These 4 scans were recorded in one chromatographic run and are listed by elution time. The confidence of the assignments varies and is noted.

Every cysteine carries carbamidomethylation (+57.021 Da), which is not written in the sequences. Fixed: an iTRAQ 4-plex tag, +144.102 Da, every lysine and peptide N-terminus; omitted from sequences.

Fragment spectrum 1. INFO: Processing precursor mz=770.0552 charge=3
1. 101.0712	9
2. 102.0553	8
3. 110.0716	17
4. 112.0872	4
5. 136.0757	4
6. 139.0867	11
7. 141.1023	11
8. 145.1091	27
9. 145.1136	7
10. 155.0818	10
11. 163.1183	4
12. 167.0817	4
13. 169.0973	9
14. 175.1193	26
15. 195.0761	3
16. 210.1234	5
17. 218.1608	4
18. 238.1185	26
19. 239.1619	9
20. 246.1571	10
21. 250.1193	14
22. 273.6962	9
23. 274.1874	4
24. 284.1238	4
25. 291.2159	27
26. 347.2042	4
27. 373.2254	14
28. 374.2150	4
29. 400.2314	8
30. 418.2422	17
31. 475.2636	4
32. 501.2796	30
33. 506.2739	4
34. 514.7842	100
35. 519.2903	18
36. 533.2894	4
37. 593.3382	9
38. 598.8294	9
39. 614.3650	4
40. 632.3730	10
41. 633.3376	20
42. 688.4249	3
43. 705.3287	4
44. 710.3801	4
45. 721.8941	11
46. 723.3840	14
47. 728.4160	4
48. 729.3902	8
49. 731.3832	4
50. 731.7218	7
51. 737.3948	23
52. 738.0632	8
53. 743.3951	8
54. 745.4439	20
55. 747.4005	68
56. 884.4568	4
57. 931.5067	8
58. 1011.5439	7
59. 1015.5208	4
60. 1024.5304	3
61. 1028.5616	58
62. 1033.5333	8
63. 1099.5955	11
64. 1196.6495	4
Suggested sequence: TTATLDPTS[Phospho]PAPGEGPSGRK - 95%
Molecular formula: C89[13C]6H159N26[15N]2O36P
Theoretical neutral mass: 2307.1351 Da
Precursor mass error: +3.7 ppm
Protein: TCF3 fusion partner homolog (Tfpt, Q3U1J1)
Order not fixed by the main ion series: P7-S9, G13-E14, P16-R19
Fragment annotation:
1. 101.0712	9 "unassigned"
2. 102.0553	8 "imm E"
3. 110.0716	17 "unassigned"
4. 112.0872	4 "imm R-NH3"
5. 136.0757	4 "unassigned"
6. 139.0867	11 "unassigned"
7. 141.1023	11 "internal-PA-CO"
8. 145.1091	27 "tag ion"
9. 145.1136	7 "unassigned"
10. 155.0818	10 "internal-PG"
11. 163.1183	4 "unassigned"
12. 167.0817	4 "unassigned"
13. 169.0973	9 "internal-PA"
14. 175.1193	26 "unassigned"
15. 195.0761	3 "unassigned"
16. 210.1234	5 "unassigned"
17. 218.1608	4 "a1"
18. 238.1185	26 "unassigned"
19. 239.1619	9 "unassigned"
20. 246.1571	10 "b1"
21. 250.1193	14 "unassigned"
22. 273.6962	9 "unassigned"
23. 274.1874	4 "y1-NH3"
24. 284.1238	4 "internal-PGE"
25. 291.2159	27 "y1"
26. 347.2042	4 "b2"
27. 373.2254	14 "y6++"
28. 374.2150	4 "unassigned"
29. 400.2314	8 "b3-H2O"
30. 418.2422	17 "b3"
31. 475.2636	4 "unassigned"
32. 501.2796	30 "b4-H2O"
33. 506.2739	4 "y9-NH3++"
34. 514.7842	100 "y9++"
35. 519.2903	18 "b4"
36. 533.2894	4 "unassigned"
37. 593.3382	9 "unassigned"
38. 598.8294	9 "y11++"
39. 614.3650	4 "b5-H2O"
40. 632.3730	10 "b5"
41. 633.3376	20 "y12-H3PO4++"
42. 688.4249	3 "y5"
43. 705.3287	4 "unassigned"
44. 710.3801	4 "unassigned"
45. 721.8941	11 "unassigned"
46. 723.3840	14 "unassigned"
47. 728.4160	4 "y6-NH3"
48. 729.3902	8 "b6-H2O"
49. 731.3832	4 "unassigned"
50. 731.7218	7 "unassigned"
51. 737.3948	23 "parent-H3PO4+++"
52. 738.0632	8 "unassigned"
53. 743.3951	8 "unassigned"
54. 745.4439	20 "y6"
55. 747.4005	68 "b6"
56. 884.4568	4 "unassigned"
57. 931.5067	8 "y8"
58. 1011.5439	7 "unassigned"
59. 1015.5208	4 "unassigned"
60. 1024.5304	3 "unassigned"
61. 1028.5616	58 "y9"
62. 1033.5333	8 "unassigned"
63. 1099.5955	11 "y10"
64. 1196.6495	4 "y11"

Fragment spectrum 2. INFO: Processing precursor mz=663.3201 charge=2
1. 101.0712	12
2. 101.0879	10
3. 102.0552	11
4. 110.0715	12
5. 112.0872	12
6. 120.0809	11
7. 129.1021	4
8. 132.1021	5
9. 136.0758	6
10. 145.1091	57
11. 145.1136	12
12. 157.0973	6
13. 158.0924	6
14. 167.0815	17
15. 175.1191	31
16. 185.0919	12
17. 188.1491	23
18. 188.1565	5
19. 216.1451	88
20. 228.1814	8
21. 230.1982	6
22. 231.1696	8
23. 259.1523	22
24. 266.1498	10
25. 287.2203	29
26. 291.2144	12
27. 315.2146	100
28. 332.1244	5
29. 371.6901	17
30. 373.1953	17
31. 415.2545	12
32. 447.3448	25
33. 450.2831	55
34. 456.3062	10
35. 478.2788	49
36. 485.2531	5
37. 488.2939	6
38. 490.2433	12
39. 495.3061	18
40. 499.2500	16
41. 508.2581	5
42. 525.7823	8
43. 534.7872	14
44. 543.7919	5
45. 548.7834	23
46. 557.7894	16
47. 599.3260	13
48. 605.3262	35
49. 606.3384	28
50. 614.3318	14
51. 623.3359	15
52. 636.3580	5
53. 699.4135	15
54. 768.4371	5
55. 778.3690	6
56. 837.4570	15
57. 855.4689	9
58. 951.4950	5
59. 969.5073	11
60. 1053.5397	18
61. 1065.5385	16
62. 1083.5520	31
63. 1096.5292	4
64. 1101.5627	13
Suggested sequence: NNSS[Phospho]GRAPSVI - 80%; else NNS[Phospho]SGRAPSVI - 15%
Protein: Arf-GAP with GTPase, ANK repeat and PH domain-containing protein 1 (Agap1, Q8BXK8)
Fragment annotation (first sequence):
1. 101.0712	12 "unassigned"
2. 101.0879	10 "unassigned"
3. 102.0552	11 "unassigned"
4. 110.0715	12 "unassigned"
5. 112.0872	12 "imm R-NH3"
6. 120.0809	11 "unassigned"
7. 129.1021	4 "unassigned"
8. 132.1021	5 "y1"
9. 136.0758	6 "unassigned"
10. 145.1091	57 "tag ion"
11. 145.1136	12 "unassigned"
12. 157.0973	6 "unassigned"
13. 158.0924	6 "unassigned"
14. 167.0815	17 "unassigned"
15. 175.1191	31 "unassigned"
16. 185.0919	12 "unassigned"
17. 188.1491	23 "unassigned"
18. 188.1565	5 "unassigned"
19. 216.1451	88 "unassigned"
20. 228.1814	8 "unassigned"
21. 230.1982	6 "unassigned"
22. 231.1696	8 "y2"
23. 259.1523	22 "b1"
24. 266.1498	10 "unassigned"
25. 287.2203	29 "unassigned"
26. 291.2144	12 "unassigned"
27. 315.2146	100 "unassigned"
28. 332.1244	5 "unassigned"
29. 371.6901	17 "b6-H3PO4++"
30. 373.1953	17 "b2"
31. 415.2545	12 "y4"
32. 447.3448	25 "unassigned"
33. 450.2831	55 "unassigned"
34. 456.3062	10 "unassigned"
35. 478.2788	49 "unassigned"
36. 485.2531	5 "unassigned"
37. 488.2939	6 "unassigned"
38. 490.2433	12 "unassigned"
39. 495.3061	18 "unassigned"
40. 499.2500	16 "b9-H3PO4++"
41. 508.2581	5 "unassigned"
42. 525.7823	8 "unassigned"
43. 534.7872	14 "unassigned"
44. 543.7919	5 "unassigned"
45. 548.7834	23 "b10-H3PO4++"
46. 557.7894	16 "unassigned"
47. 599.3260	13 "unassigned"
48. 605.3262	35 "unassigned"
49. 606.3384	28 "unassigned"
50. 614.3318	14 "parent-H3PO4++"
51. 623.3359	15 "unassigned"
52. 636.3580	5 "unassigned"
53. 699.4135	15 "y7"
54. 768.4371	5 "y8-H3PO4"
55. 778.3690	6 "unassigned"
56. 837.4570	15 "unassigned"
57. 855.4689	9 "y9-H3PO4"
58. 951.4950	5 "unassigned"
59. 969.5073	11 "y10-H3PO4"
60. 1053.5397	18 "unassigned"
61. 1065.5385	16 "unassigned"
62. 1083.5520	31 "unassigned"
63. 1096.5292	4 "unassigned"
64. 1101.5627	13 "unassigned"

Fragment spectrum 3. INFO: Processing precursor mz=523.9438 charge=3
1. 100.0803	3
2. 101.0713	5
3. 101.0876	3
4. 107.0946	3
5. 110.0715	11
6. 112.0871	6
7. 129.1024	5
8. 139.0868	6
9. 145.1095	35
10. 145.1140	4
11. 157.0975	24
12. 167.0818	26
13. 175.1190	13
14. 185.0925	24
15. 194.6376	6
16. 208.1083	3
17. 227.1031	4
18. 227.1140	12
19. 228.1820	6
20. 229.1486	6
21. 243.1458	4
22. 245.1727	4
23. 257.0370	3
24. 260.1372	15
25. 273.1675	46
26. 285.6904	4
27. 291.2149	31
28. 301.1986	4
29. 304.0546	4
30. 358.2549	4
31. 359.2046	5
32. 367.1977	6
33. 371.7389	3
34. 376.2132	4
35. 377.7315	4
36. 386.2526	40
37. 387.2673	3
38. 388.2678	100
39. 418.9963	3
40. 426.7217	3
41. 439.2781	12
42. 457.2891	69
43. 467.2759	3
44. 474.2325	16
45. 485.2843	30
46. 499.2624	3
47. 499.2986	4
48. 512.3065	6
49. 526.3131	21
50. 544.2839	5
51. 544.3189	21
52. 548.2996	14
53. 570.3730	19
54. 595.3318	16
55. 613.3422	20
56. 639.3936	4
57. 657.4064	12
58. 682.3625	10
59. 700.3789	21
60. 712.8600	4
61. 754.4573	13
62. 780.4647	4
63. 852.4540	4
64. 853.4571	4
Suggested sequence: QIASSSPSLS[Phospho]PK - 99%
Molecular formula: C59[13C]6H113N16[15N]2O24P
Theoretical neutral mass: 1568.8055 Da
Precursor mass error: +2.6 ppm
Protein: Protein TANC1 (Tanc1, Q0VGY8)
Order not fixed by the main ion series: P7-S10
Fragment annotation:
1. 100.0803	3 "unassigned"
2. 101.0713	5 "imm Q"
3. 101.0876	3 "unassigned"
4. 107.0946	3 "unassigned"
5. 110.0715	11 "unassigned"
6. 112.0871	6 "unassigned"
7. 129.1024	5 "unassigned"
8. 139.0868	6 "unassigned"
9. 145.1095	35 "tag ion"
10. 145.1140	4 "unassigned"
11. 157.0975	24 "internal-SP-CO"
12. 167.0818	26 "internal-SP-H2O"
13. 175.1190	13 "unassigned"
14. 185.0925	24 "internal-SP"
15. 194.6376	6 "y2++"
16. 208.1083	3 "unassigned"
17. 227.1031	4 "unassigned"
18. 227.1140	12 "unassigned"
19. 228.1820	6 "unassigned"
20. 229.1486	6 "y3-H3PO4++"
21. 243.1458	4 "unassigned"
22. 245.1727	4 "a1"
23. 257.0370	3 "unassigned"
24. 260.1372	15 "unassigned"
25. 273.1675	46 "b1"
26. 285.6904	4 "y4-H3PO4++"
27. 291.2149	31 "y1"
28. 301.1986	4 "unassigned"
29. 304.0546	4 "unassigned"
30. 358.2549	4 "a2"
31. 359.2046	5 "unassigned"
32. 367.1977	6 "unassigned"
33. 371.7389	3 "unassigned"
34. 376.2132	4 "unassigned"
35. 377.7315	4 "y6-H3PO4++"
36. 386.2526	40 "b2"
37. 387.2673	3 "unassigned"
38. 388.2678	100 "y2"
39. 418.9963	3 "unassigned"
40. 426.7217	3 "y6++"
41. 439.2781	12 "b3-H2O"
42. 457.2891	69 "b3"
43. 467.2759	3 "unassigned"
44. 474.2325	16 "unassigned"
45. 485.2843	30 "unassigned"
46. 499.2624	3 "unassigned"
47. 499.2986	4 "unassigned"
48. 512.3065	6 "unassigned"
49. 526.3131	21 "b4-H2O"
50. 544.2839	5 "unassigned"
51. 544.3189	21 "b4"
52. 548.2996	14 "unassigned"
53. 570.3730	19 "y4-H3PO4"
54. 595.3318	16 "unassigned"
55. 613.3422	20 "b5-H2O"
56. 639.3936	4 "unassigned"
57. 657.4064	12 "y5-H3PO4"
58. 682.3625	10 "unassigned"
59. 700.3789	21 "b6-H2O"
60. 712.8600	4 "unassigned"
61. 754.4573	13 "y6-H3PO4"
62. 780.4647	4 "unassigned"
63. 852.4540	4 "unassigned"
64. 853.4571	4 "unassigned"

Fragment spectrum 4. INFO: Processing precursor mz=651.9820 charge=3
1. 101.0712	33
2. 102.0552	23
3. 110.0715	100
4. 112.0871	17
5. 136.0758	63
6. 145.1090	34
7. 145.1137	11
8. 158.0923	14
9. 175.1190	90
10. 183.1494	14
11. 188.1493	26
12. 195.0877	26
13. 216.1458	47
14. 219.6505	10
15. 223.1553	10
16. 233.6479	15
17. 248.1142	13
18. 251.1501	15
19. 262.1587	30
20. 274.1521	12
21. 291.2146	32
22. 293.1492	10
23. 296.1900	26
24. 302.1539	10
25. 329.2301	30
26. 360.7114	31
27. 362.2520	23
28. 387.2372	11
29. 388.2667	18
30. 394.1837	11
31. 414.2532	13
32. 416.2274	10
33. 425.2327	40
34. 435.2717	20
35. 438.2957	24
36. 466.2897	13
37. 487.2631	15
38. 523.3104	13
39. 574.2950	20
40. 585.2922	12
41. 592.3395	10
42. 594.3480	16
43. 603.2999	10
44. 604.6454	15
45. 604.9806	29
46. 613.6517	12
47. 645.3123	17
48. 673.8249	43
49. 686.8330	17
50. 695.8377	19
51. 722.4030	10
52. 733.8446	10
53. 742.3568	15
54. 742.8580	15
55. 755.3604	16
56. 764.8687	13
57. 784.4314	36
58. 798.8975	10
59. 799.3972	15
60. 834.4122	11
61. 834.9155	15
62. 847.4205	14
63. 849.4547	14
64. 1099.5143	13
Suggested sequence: ALHGAQTS[Phospho]DEERFLR - 55%; else ALHGAQT[Phospho]SDEERFLR - 40%
Protein: SRA stem-loop-interacting RNA-binding protein, mitochondrial (Slirp, Q9D8T7)
Fragment annotation (first sequence):
1. 101.0712	33 "imm Q"
2. 102.0552	23 "imm E"
3. 110.0715	100 "imm H"
4. 112.0871	17 "imm R-NH3"
5. 136.0758	63 "unassigned"
6. 145.1090	34 "tag ion"
7. 145.1137	11 "unassigned"
8. 158.0923	14 "y1-NH3"
9. 175.1190	90 "y1"
10. 183.1494	14 "unassigned"
11. 188.1493	26 "a1"
12. 195.0877	26 "internal-HG"
13. 216.1458	47 "b1"
14. 219.6505	10 "unassigned"
15. 223.1553	10 "internal-LH-CO"
16. 233.6479	15 "b3++"
17. 248.1142	13 "unassigned"
18. 251.1501	15 "internal-LH"
19. 262.1587	30 "b4++"
20. 274.1521	12 "unassigned"
21. 291.2146	32 "unassigned"
22. 293.1492	10 "unassigned"
23. 296.1900	26 "y4++"
24. 302.1539	10 "unassigned"
25. 329.2301	30 "b2"
26. 360.7114	31 "y5++"
27. 362.2520	23 "unassigned"
28. 387.2372	11 "unassigned"
29. 388.2667	18 "unassigned"
30. 394.1837	11 "internal-HGAQ"
31. 414.2532	13 "unassigned"
32. 416.2274	10 "y6-H2O++"
33. 425.2327	40 "y6++"
34. 435.2717	20 "y3"
35. 438.2957	24 "a3"
36. 466.2897	13 "b3"
37. 487.2631	15 "unassigned"
38. 523.3104	13 "b4"
39. 574.2950	20 "unassigned"
40. 585.2922	12 "unassigned"
41. 592.3395	10 "unassigned"
42. 594.3480	16 "b5"
43. 603.2999	10 "unassigned"
44. 604.6454	15 "unassigned"
45. 604.9806	29 "unassigned"
46. 613.6517	12 "unassigned"
47. 645.3123	17 "unassigned"
48. 673.8249	43 "unassigned"
49. 686.8330	17 "unassigned"
50. 695.8377	19 "y12-H3PO4++"
51. 722.4030	10 "b6"
52. 733.8446	10 "unassigned"
53. 742.3568	15 "unassigned"
54. 742.8580	15 "unassigned"
55. 755.3604	16 "unassigned"
56. 764.8687	13 "unassigned"
57. 784.4314	36 "unassigned"
58. 798.8975	10 "unassigned"
59. 799.3972	15 "unassigned"
60. 834.4122	11 "unassigned"
61. 834.9155	15 "unassigned"
62. 847.4205	14 "unassigned"
63. 849.4547	14 "y6"
64. 1099.5143	13 "unassigned"

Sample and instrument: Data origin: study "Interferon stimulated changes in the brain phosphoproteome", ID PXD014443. Species of origin: Mus musculus. Cleavage enzyme: trypsin. Recorded on Q Exactive.